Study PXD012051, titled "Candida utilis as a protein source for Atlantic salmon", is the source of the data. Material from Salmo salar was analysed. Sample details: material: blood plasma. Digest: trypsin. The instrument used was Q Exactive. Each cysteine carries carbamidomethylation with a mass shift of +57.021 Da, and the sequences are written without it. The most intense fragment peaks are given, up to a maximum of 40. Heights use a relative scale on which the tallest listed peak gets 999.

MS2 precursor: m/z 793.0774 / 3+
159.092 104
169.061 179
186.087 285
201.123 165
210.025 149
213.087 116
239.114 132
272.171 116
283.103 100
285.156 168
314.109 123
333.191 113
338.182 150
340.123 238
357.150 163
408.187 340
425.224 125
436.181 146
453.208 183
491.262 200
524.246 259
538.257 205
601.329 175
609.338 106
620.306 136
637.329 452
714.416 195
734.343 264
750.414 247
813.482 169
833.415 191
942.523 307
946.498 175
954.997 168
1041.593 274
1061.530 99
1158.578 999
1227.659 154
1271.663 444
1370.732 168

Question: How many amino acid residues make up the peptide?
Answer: Length: 22 residues.

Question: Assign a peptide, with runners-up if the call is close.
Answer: ANNGIIADTHVLPDIVNEGTWK
How sure: high

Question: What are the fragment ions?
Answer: 333.191 (y2); 491.262 (y4); 620.306 (y5); 734.343 (y6); 833.415 (y7); 946.498 (y8); 1061.530 (y9); 1158.578 (y10); 1271.663 (y11); 1370.732 (y12); 186.087 (b2); 357.150 (b4); 169.061 (b2-NH3); 283.103 (b3-NH3); 340.123 (b4-NH3); 453.208 (b5-NH3); 637.329 (b7-NH3); 213.087 (internal PD); 239.114 (internal TH); 285.156 (internal NGI); 338.182 (internal THV); 159.092 (immonium W)

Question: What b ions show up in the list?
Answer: b2 and b4.